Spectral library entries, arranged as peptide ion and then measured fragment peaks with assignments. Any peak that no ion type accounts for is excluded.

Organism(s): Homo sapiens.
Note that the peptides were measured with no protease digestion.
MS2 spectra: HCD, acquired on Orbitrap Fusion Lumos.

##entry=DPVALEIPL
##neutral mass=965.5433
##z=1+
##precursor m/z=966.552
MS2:
[211.144,14] [y_2-H2O]
[213.088,8] [b_2]
[229.154,17] [y_2]
[268.166,30] [internal PVA]
[312.155,36] [b_3]
[314.171,15] [internal ALE]
[381.249,11] [internal PVAL]
[383.192,73] [b_4]
[468.280,7] [a_5]
[496.277,52] [b_5]
[510.293,13] [internal PVALE]
[625.319,100] [b_6]
END
How sure: very strong, 99%

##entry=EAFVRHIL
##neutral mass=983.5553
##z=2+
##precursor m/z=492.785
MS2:
[110.071,8] [immonium H]
[120.081,23] [immonium F]
[132.102,11] [y_1]
[173.092,32] [a_2]
[183.077,12] [b_2-H2O]
[201.087,20] [b_2]
[219.149,6] [internal FV-CO]
[245.186,15] [y_2]
[247.144,5] [internal FV]
[251.150,4] [internal HI]
[330.146,4] [b_3-H2O]
[348.155,6] [b_3]
[361.690,26] [b_6-H2O++]
[370.695,23] [b_6++]
[382.245,6] [y_3]
[392.745,19] [y_6++]
[418.232,8] [b_7-H2O++]
[427.237,33] [b_7++]
[428.264,14] [y_7++]
[483.780,57] [prec-H2O++]
[538.347,27] [y_4]
[540.305,11] [internal FVRH]
[585.316,17] [b_5-H2O]
[603.325,22] [b_5]
[637.415,37] [y_5]
[712.389,8] [a_6]
[722.374,82] [b_6-H2O]
[740.384,100] [b_6]
[784.483,70] [y_6]
[835.462,4] [b_7-H2O]
[853.469,8] [b_7]
[855.520,17] [y_7]
END
How sure: very strong, 99%

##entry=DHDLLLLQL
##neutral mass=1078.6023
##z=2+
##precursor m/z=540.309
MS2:
[132.102,9] [y_1]
[242.150,33] [y_2-H2O]
[243.134,23] [y_2-NH3]
[253.093,5] [b_2]
[260.161,11] [y_2]
[354.191,5] [b_6++]
[368.119,11] [b_3]
[453.209,3] [a_4]
[481.204,27] [b_4]
[566.293,9] [a_5]
[576.278,4] [b_5-H2O]
[594.289,67] [b_5]
[679.378,7] [a_6]
[689.363,5] [b_6-H2O]
[707.372,100] [b_6]
[792.461,4] [a_7]
[820.456,21] [b_7]
END
How sure: very strong, 99%